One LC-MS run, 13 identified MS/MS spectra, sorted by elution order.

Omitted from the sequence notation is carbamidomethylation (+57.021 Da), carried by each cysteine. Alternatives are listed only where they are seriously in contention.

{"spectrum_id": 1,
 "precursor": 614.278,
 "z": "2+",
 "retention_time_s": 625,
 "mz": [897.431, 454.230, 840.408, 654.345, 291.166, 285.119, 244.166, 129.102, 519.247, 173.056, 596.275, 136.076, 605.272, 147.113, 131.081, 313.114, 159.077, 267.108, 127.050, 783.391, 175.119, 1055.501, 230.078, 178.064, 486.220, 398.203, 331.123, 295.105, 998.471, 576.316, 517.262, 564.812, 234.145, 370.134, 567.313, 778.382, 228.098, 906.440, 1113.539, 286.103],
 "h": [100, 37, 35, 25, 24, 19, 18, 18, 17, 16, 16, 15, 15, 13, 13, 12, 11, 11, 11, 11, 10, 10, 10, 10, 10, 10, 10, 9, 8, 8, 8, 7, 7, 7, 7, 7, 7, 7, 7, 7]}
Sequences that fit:
#1 GDGTGGESIYGSK 0.99
Fragment matches:
| m/z | ion |
|---|---|
| 897.43 | y9 |
| 454.23 | y4 |
| 840.41 | y8 |
| 654.35 | y6 |
| 291.17 | y3 |
| 129.10 | y1-H2O |
| 519.25 | y11-H2O 2+ |
| 173.06 | b2 |
| 136.08 | imm. Y |
| 605.27 | prec-H2O 2+ |
| 147.11 | y1 |
| 131.08 | internal-GT-CO |
| 313.11 | b4-H2O |
| 159.08 | internal-GT |
| 783.39 | y7 |
| 1055.50 | y11 |
| 230.08 | b3 |
| 331.12 | b4 |
| 998.47 | y10 |
| 234.15 | y2 |
| 370.13 | b5-H2O |
| 567.31 | y5 |

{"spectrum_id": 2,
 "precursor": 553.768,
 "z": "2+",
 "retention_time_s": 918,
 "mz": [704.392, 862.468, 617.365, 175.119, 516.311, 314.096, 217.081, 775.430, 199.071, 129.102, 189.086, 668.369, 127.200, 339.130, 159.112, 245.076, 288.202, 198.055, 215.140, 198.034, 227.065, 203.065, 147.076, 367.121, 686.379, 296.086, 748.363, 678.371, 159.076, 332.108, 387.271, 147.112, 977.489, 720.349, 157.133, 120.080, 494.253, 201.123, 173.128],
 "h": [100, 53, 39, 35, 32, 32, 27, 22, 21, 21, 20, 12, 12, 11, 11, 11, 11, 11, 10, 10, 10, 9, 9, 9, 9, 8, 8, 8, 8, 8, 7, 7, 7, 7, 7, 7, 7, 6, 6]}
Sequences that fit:
#1 EDSASTEVLR 0.99
Fragment matches:
| m/z | ion |
|---|---|
| 704.39 | y6 |
| 862.47 | y8 |
| 617.37 | y5 |
| 175.12 | y1 |
| 516.31 | y4 |
| 314.10 | b3-H2O |
| 217.08 | a2 |
| 775.43 | y7 |
| 189.09 | internal-ST |
| 245.08 | b2 |
| 288.20 | y2 |
| 227.07 | b2-H2O |
| 203.07 | internal-DS |
| 686.38 | y6-H2O |
| 159.08 | internal-SA |
| 332.11 | b3 |
| 387.27 | y3 |
| 977.49 | y9 |

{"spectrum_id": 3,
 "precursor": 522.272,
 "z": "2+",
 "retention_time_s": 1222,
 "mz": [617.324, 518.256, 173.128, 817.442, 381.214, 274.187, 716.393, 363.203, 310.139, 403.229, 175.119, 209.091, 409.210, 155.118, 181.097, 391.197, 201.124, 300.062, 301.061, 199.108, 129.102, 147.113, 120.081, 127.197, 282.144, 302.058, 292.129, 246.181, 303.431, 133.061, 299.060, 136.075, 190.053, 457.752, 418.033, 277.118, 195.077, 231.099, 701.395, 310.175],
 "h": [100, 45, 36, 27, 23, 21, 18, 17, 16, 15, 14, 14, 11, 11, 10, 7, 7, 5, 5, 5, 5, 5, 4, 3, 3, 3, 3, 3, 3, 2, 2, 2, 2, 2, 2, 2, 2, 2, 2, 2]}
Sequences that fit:
#1 EPTVVDEVR 0.99
Fragment matches:
| m/z | ion |
|---|---|
| 617.32 | y5 |
| 518.26 | y4 |
| 173.13 | internal-TV-CO |
| 817.44 | y7 |
| 274.19 | y2 |
| 716.39 | y6 |
| 310.14 | b3-H2O |
| 403.23 | y3 |
| 175.12 | y1 |
| 209.09 | b2-H2O |
| 409.21 | b4-H2O |
| 201.12 | internal-TV |
| 199.11 | a2 |
| 457.75 | y8 2+ |

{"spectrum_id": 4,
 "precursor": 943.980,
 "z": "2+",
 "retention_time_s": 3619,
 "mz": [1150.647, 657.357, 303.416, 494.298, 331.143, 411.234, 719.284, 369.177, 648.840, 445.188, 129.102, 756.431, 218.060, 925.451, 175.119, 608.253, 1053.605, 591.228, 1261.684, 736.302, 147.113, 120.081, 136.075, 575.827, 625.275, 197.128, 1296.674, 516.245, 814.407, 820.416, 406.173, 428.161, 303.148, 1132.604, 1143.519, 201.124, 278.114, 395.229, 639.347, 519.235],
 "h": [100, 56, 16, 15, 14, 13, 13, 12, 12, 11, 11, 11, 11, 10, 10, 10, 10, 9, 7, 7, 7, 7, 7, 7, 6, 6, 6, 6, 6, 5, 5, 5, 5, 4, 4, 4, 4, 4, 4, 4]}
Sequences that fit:
#1 CGINYQPPTVVPGGDLAK picked at isotope +1 0.90
Fragment matches:
| m/z | ion |
|---|---|
| 1150.65 | y12 |
| 657.36 | y7 |
| 494.30 | internal-PPTVV |
| 331.14 | b3 |
| 719.28 | b6-NH3 |
| 445.19 | b4 |
| 129.10 | y1-H2O |
| 756.43 | y8 |
| 218.06 | b2 |
| 608.25 | b5 |
| 1053.61 | y11 |
| 591.23 | b5-NH3 |
| 1261.68 | y13-NH3 |
| 736.30 | b6 |
| 147.11 | y1 |
| 136.08 | imm. Y |
| 575.83 | y12 2+ |
| 197.13 | internal-VP |
| 406.17 | internal-NYQ |
| 428.16 | b4-NH3 |
| 303.15 | a3 |
| 201.12 | y2-NH3 |
| 278.11 | internal-NY |
| 395.23 | internal-PPTV |
| 639.35 | y7-H2O |

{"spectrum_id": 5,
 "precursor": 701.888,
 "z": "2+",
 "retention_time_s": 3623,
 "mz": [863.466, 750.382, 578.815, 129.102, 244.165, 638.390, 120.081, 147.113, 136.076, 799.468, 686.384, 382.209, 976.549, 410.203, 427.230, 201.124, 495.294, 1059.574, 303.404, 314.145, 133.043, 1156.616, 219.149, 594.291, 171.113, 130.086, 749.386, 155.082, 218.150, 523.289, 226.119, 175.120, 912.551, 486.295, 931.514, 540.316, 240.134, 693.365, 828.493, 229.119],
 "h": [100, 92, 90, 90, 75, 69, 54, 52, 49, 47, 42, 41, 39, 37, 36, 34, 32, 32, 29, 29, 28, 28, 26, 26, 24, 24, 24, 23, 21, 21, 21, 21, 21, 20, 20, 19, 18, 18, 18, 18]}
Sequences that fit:
#1 LGANAILGVSM[+15.9949]AAAK 0.99
Fragment matches:
| m/z | ion |
|---|---|
| 863.47 | y9 |
| 750.38 | y8 |
| 129.10 | y1-H2O |
| 147.11 | y1 |
| 799.47 | y9-CH4SO |
| 686.38 | y8-CH4SO |
| 976.55 | y10 |
| 410.20 | b5-NH3 |
| 427.23 | b5 |
| 201.12 | y2-NH3 |
| 314.15 | internal-GANA |
| 594.29 | y6 |
| 171.11 | b2 |
| 130.09 | y1-NH3 |
| 218.15 | y2 |
| 523.29 | b6-NH3 |
| 912.55 | y10-CH4SO |
| 540.32 | b6 |
| 693.37 | y7 |

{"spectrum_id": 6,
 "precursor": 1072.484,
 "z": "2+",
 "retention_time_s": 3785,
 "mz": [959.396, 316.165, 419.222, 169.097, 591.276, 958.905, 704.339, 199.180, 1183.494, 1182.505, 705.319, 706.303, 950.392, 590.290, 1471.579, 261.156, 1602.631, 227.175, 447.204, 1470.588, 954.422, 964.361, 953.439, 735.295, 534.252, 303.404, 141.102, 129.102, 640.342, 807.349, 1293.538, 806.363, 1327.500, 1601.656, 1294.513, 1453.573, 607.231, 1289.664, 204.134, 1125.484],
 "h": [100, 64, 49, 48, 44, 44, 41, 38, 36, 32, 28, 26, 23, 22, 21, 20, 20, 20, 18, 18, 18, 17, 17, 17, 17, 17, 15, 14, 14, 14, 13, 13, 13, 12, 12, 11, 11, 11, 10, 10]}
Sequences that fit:
#1 IIPGFM[+15.9949]CQGGDFTNGNGTGGK 0.90
Fragment matches:
| m/z | ion |
|---|---|
| 959.40 | y19 2+ |
| 419.22 | y5 |
| 704.34 | y8 |
| 199.18 | a2 |
| 950.39 | y19-H2O 2+ |
| 590.29 | y7 |
| 261.16 | y3 |
| 227.18 | b2 |
| 129.10 | y1-H2O |
| 204.13 | y2 |

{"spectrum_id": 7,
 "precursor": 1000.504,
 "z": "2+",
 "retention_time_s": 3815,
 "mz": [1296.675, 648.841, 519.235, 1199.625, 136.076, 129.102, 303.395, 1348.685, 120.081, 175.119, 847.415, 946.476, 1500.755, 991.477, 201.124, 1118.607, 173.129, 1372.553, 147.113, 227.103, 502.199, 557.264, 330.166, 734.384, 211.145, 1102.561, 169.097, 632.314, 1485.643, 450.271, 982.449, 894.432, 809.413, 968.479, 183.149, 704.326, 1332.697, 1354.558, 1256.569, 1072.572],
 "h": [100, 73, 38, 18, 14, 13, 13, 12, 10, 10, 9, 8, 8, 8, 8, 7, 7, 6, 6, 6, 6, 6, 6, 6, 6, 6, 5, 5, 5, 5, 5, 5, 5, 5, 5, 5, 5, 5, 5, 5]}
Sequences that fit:
#1 LAEDAGFPPGVVNTIPCSR 0.99
Fragment matches:
| m/z | ion |
|---|---|
| 1296.68 | y12 |
| 648.84 | y12 2+ |
| 519.24 | y4 |
| 1199.63 | y11 |
| 120.08 | imm. F |
| 175.12 | y1 |
| 847.42 | y7 |
| 946.48 | y8 |
| 1500.76 | y14 |
| 502.20 | y4-NH3 |
| 557.26 | b6 |
| 211.15 | internal-IP |
| 1102.56 | y10 |
| 632.31 | y5 |
| 450.27 | internal-PPGVV |
| 183.15 | internal-IP-CO |
| 704.33 | b7 |

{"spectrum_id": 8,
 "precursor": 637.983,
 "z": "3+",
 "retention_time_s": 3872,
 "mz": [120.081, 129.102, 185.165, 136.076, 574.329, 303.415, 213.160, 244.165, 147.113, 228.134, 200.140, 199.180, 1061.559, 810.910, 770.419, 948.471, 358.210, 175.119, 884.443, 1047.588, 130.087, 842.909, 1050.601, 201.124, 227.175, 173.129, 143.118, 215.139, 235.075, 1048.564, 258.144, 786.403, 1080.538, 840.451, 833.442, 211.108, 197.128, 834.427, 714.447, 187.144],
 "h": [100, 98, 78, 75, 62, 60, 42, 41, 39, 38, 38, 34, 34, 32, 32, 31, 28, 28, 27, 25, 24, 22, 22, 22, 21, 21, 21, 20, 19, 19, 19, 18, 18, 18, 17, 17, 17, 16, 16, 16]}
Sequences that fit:
#1 VQSM[+15.9949]IQEFFNGKEPNK 0.90
Fragment matches:
| m/z | ion |
|---|---|
| 120.08 | imm. F |
| 129.10 | y1-H2O |
| 147.11 | y1 |
| 228.13 | b2 |
| 200.14 | a2 |
| 810.91 | y14-CH4SO 2+ |
| 358.21 | y3 |
| 130.09 | y1-NH3 |
| 842.91 | y14 2+ |
| 786.40 | y7 |
| 1080.54 | y9 |
| 211.11 | b2-NH3 |

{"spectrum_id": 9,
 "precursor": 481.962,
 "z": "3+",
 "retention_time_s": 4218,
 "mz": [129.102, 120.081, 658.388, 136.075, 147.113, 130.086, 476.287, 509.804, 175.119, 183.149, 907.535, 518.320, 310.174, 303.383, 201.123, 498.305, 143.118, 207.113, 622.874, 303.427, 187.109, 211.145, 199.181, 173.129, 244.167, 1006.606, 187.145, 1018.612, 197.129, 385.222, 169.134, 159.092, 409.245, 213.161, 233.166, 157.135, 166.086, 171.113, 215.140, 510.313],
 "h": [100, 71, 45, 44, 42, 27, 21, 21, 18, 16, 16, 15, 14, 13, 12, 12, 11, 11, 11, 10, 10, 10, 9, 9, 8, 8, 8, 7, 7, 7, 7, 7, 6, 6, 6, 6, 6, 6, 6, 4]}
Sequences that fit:
#1 KALRLPLQDVYK 0.90
Fragment matches:
| m/z | ion |
|---|---|
| 129.10 | y1-H2O |
| 658.39 | y11 2+ |
| 136.08 | imm. Y |
| 147.11 | y1 |
| 130.09 | y1-NH3 |
| 476.29 | prec-NH3 3+ |
| 509.80 | b9-NH3 2+ |
| 518.32 | b9 2+ |
| 310.17 | y2 |
| 622.87 | y10 2+ |
| 1018.61 | b9-NH3 |
| 409.25 | y3 |

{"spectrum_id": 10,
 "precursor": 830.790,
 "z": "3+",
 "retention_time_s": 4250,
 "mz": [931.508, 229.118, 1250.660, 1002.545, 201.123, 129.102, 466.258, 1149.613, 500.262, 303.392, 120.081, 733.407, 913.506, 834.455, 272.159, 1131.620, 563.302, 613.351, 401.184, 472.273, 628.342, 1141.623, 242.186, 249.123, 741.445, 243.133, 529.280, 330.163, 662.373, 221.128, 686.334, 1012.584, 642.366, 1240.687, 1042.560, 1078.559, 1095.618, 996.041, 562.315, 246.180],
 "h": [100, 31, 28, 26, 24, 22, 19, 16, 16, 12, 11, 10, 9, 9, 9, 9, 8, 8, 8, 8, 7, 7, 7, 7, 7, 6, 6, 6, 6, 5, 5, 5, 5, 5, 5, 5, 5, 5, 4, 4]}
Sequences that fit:
#1 VETGILKPGM[+15.9949]VVTFAPTGLSTEVK 0.99
Fragment matches:
| m/z | ion |
|---|---|
| 931.51 | y9 |
| 229.12 | b2 |
| 1250.66 | y12 |
| 1002.55 | y10 |
| 201.12 | a2 |
| 129.10 | y1-H2O |
| 466.26 | y9 2+ |
| 1149.61 | y11 |
| 120.08 | imm. F |
| 733.41 | y7 |
| 913.51 | y9-H2O |
| 834.46 | y8 |
| 272.16 | internal-TGI |
| 1131.62 | y22 2+ |
| 563.30 | y5 |
| 613.35 | b6 |
| 401.18 | internal-PGM[+15.9949]V |
| 1141.62 | b11 |
| 242.19 | internal-LK |
| 249.12 | internal-TF |
| 741.45 | b7 |
| 330.16 | b3 |
| 662.37 | b13-H2O 2+ |
| 221.13 | internal-TF-CO |
| 1240.69 | b12 |
| 1042.56 | b10 |
| 996.04 | y19 2+ |
| 562.32 | b11-H2O 2+ |
| 246.18 | y2 |

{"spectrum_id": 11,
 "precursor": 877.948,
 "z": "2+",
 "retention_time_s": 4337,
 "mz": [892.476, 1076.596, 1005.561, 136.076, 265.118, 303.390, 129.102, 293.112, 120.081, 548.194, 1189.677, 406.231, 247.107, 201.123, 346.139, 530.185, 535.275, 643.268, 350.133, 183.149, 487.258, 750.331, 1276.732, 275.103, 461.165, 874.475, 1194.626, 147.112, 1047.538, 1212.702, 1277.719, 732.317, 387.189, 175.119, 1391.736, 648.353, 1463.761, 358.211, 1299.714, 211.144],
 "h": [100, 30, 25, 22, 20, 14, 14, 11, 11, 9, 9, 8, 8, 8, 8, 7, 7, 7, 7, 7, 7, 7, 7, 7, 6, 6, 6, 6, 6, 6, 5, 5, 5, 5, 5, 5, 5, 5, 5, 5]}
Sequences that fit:
#1 EYADSLAIPFLETSAK 0.99
Fragment matches:
| m/z | ion |
|---|---|
| 892.48 | y8 |
| 1076.60 | y10 |
| 1005.56 | y9 |
| 136.08 | imm. Y |
| 265.12 | a2 |
| 129.10 | y1-H2O |
| 293.11 | b2 |
| 120.08 | imm. F |
| 548.19 | b5-H2O |
| 1189.68 | y11 |
| 406.23 | y4 |
| 201.12 | y2-NH3 |
| 346.14 | b3-H2O |
| 535.28 | y5 |
| 350.13 | internal-YAD |
| 183.15 | internal-IP-CO |
| 487.26 | internal-PFLE |
| 750.33 | b7 |
| 1276.73 | y12 |
| 275.10 | b2-H2O |
| 461.17 | b4-H2O |
| 874.48 | y8-H2O |
| 147.11 | y1 |
| 732.32 | b7-H2O |
| 387.19 | internal-ADSL |
| 1391.74 | y13 |
| 648.35 | y6 |
| 358.21 | internal-IPF |
| 211.14 | internal-IP |

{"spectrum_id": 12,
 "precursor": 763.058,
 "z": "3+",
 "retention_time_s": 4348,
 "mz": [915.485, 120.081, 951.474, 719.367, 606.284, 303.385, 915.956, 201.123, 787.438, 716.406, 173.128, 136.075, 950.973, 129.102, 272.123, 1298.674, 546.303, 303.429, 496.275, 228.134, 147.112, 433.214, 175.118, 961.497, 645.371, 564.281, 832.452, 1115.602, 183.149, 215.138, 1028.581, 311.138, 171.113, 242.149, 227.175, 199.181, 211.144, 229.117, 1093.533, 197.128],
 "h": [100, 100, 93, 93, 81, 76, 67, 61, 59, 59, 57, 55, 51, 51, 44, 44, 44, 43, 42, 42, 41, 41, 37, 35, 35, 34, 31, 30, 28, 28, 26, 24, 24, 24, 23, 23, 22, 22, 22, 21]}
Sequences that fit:
#1 SINPDEAVAYGAAIQAAVLSGNR 0.90
Fragment matches:
| m/z | ion |
|---|---|
| 201.12 | b2 |
| 787.44 | y8 |
| 716.41 | y7 |
| 173.13 | a2 |
| 136.08 | imm. Y |
| 546.30 | y5 |
| 433.21 | y4 |
| 175.12 | y1 |
| 645.37 | y6 |
| 1028.58 | y10 |
| 242.15 | internal-AVA |

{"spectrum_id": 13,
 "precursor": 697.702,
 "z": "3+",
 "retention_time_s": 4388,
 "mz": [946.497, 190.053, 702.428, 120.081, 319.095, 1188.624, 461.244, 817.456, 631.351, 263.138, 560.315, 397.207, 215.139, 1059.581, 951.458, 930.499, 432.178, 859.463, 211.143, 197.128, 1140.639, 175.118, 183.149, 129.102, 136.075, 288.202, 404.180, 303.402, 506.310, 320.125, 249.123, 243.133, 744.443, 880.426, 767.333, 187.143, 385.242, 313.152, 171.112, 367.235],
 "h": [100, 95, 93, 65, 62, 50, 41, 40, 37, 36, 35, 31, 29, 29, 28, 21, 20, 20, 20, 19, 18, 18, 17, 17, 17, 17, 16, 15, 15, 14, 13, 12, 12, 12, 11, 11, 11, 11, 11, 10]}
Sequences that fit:
#1 VAQM[+15.9949]SSFIAPLADLAVGAASR 0.99
Fragment matches:
| m/z | ion |
|---|---|
| 120.08 | imm. F |
| 461.24 | y5 |
| 631.35 | y7 |
| 560.32 | y6 |
| 397.21 | internal-PLAD |
| 951.46 | b9 |
| 930.50 | y10 |
| 859.46 | y9 |
| 1140.64 | y12 |
| 175.12 | y1 |
| 744.44 | y8 |
| 880.43 | b8 |
| 767.33 | b7 |
| 171.11 | b2 |

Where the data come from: Proteolysis was carried out with trypsin. Fragment ions were generated by HCD.